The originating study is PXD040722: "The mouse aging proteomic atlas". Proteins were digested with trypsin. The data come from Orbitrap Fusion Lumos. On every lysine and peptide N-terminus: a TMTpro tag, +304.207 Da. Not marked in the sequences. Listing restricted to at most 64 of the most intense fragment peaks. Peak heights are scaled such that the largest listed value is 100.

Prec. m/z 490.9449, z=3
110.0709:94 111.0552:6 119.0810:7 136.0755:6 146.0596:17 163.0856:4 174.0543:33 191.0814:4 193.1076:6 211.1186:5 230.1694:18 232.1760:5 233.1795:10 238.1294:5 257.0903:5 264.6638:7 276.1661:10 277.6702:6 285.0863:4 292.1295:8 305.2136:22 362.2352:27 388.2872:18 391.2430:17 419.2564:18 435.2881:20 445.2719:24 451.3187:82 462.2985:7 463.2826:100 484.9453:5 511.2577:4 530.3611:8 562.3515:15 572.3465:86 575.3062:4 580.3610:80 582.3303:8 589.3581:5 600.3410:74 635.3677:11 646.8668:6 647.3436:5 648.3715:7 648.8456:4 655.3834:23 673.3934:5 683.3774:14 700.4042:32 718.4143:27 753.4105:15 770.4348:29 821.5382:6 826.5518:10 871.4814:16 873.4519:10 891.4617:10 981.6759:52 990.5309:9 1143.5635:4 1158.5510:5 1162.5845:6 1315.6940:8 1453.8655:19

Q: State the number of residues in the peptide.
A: 7 residues.

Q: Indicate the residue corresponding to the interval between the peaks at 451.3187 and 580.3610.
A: Difference 129.0423, in line with glutamate (E) (residue mass 129.0426).

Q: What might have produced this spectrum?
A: GTHTW[+3.9949]EK
Probability correct: 0.90
Other possibilities: none

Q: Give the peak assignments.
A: 451.3187 (y1), 580.3610 (y2), 770.4348 (y3), 871.4814 (y4), 362.2352 (b1), 463.2826 (b2), 600.3410 (b3), 891.4617 (b5), 562.3515 (y2-H2O), 753.4105 (y3-NH3), 990.5309 (y5-H2O), 445.2719 (b2-H2O), 582.3303 (b3-H2O), 683.3774 (b4-H2O), 873.4519 (b5-H2O), 435.2881 (a2), 572.3465 (a3), 292.1295 (int TW[+3.9949]), 110.0709 (imm(H)), 305.2136 (whole tag)

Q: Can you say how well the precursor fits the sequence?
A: Calculated m/z 490.9447 implies an error of +0.3 ppm.

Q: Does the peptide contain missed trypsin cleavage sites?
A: No site was missed.

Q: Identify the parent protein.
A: Ubiquinone biosynthesis O-methyltransferase, mitochondrial (Coq3, Q8BMS4), residues 278 to 284.